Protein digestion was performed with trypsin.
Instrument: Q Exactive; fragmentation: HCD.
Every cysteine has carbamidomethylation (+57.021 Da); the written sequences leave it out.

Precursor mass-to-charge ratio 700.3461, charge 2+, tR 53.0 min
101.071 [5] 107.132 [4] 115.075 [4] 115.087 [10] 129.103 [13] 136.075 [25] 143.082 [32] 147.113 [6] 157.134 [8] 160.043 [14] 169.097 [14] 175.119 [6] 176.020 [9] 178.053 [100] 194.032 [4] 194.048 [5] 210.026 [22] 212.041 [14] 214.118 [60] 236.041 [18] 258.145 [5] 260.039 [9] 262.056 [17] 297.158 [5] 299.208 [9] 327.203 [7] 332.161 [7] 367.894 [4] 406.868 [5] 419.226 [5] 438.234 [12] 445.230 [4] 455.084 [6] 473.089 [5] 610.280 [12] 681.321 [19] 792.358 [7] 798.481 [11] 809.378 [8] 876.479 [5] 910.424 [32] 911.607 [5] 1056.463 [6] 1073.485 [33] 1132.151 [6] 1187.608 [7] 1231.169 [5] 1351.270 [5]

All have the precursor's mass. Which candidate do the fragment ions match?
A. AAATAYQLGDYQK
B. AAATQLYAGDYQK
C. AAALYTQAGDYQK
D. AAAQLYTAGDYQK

C
Matched b and y ions: 5 for A, 6 for B, 10 for C and 6 for D.

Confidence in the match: near certain
Ion assignments: [(147.113, "y1"), (438.234, "y3"), (610.280, "y5"), (681.321, "y6"), (809.378, "y7"), (910.424, "y8"), (1073.485, "y9"), (143.082, "b2"), (214.118, "b3"), (327.203, "b4"), (129.103, "y1-H2O"), (258.145, "y2-NH3"), (332.161, "y6-H2O^2"), (792.358, "y7-NH3"), (1056.463, "y9-NH3"), (115.087, "a2"), (299.208, "a4"), (419.226, "internal AALY"), (101.071, "immonium Q"), (136.075, "immonium Y")]